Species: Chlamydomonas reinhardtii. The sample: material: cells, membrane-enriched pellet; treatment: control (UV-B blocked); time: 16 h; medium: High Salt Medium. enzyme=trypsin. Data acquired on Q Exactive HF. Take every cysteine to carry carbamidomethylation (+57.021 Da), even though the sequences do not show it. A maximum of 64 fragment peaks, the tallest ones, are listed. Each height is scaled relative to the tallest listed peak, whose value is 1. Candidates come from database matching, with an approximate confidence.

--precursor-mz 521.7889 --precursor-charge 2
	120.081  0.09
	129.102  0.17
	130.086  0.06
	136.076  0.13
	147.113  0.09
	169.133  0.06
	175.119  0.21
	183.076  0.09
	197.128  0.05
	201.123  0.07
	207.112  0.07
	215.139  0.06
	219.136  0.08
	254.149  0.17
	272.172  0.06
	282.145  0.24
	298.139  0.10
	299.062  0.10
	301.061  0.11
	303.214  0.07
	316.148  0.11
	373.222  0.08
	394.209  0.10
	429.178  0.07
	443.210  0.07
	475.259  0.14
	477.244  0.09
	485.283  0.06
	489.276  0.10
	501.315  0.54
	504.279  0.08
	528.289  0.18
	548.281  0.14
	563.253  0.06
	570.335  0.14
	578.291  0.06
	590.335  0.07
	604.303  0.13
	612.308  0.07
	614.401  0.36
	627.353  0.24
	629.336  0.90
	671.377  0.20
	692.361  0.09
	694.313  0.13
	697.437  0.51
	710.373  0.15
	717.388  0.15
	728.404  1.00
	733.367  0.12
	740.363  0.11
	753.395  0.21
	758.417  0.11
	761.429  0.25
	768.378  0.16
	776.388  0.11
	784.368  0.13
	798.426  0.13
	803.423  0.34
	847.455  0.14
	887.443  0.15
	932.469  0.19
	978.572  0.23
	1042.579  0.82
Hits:
  (+27.99)-GPVM(+15.99)LPTKR, 85%
Modifications: formylation on the N-terminus and oxidation on M4
Elemental formula: C45H79N13O13S
Precursor error: -0.8 ppm
Bonds covered: 6 of 8
From protein: Small ribosomal subunit protein uS10 domain-containing protein (CHLRE_03g195650v5, A8IWQ1)
Protein positions: 104-112
Precursor neutral mass: 1041.563 Da
Order not fixed by the main ion series: G1-P2, P6-T7
Ion assignments: y4 (501.315), y6-CH4SO (697.437), y5 (614.401), y6 (761.429), b3 (282.145), y1 (175.119), a3 (254.149), b7 (740.363), b2 (183.076), y2 (303.214), b4 (429.178)